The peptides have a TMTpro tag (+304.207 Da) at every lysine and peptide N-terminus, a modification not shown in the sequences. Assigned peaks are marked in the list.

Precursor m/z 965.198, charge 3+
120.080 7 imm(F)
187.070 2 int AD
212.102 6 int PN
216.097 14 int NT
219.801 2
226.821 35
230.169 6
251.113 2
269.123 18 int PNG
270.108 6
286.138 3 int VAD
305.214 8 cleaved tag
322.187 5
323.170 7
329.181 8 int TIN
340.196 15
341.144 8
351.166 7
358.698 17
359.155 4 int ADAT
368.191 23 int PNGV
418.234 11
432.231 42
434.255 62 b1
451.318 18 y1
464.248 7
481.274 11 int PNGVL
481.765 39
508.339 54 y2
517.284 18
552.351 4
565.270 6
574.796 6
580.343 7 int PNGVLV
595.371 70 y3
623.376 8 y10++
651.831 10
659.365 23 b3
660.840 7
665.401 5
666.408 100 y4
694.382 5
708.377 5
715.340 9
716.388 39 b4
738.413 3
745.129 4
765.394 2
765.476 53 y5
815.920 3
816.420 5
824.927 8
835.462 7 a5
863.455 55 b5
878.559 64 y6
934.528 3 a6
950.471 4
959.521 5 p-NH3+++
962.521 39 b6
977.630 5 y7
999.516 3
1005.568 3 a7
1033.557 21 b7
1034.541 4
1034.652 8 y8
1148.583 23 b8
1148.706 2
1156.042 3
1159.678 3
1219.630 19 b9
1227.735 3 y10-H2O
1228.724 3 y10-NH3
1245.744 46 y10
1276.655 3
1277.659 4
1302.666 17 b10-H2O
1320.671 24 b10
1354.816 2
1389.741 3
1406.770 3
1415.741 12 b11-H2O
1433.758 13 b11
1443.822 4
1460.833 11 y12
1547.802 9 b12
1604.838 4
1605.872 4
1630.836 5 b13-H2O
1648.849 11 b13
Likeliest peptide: EPQGFVADATINTPNGVLVASGK - 99%
Intensity explained: 73%
Bond coverage: 20 of 22
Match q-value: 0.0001
Precursor neutral mass: 2892.572 Da
Order not shown by the fragments: P2-Q3, P14-N15

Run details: Proteolysis: trypsin. The instrument used was Orbitrap Fusion Lumos.